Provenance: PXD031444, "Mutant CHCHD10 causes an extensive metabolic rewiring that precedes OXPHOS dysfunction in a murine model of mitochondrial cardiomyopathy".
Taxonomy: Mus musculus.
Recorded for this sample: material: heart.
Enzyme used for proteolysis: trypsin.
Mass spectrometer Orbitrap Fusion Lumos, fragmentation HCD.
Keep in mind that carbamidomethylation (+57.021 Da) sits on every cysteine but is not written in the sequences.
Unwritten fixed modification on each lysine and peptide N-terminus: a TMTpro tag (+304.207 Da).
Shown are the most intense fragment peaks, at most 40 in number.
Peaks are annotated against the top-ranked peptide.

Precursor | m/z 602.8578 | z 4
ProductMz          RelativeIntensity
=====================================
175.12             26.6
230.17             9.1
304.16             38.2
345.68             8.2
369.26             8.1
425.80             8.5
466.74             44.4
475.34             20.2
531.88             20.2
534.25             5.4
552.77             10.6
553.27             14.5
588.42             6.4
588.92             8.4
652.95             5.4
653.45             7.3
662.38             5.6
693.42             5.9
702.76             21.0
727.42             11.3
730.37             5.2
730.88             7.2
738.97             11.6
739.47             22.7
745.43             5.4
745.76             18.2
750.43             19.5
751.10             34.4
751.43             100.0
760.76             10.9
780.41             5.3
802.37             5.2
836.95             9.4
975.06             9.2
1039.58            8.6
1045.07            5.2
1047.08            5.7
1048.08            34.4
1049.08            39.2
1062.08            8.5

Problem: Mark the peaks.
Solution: y1+ at 175.12, y2+ at 304.16, y5++ at 345.68, b1++ at 369.26, b2++ at 425.80, y7++ at 466.74, b3++ at 475.34, b4++ at 531.88, y4+ at 534.25, y9++ at 552.77, y9++ isotope at 553.27, b5++ at 588.42, b5++ isotope at 588.92, b6++ at 652.95, b6++ isotope at 653.45, y12++ at 730.37, y12++ isotope at 730.88, b8++ at 738.97, b14+++ at 745.43, y6-NH3+ at 802.37

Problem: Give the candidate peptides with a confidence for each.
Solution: KLVIIEGDLERTEER
Confidence in the match: 0.99
Other possibilities: none in contention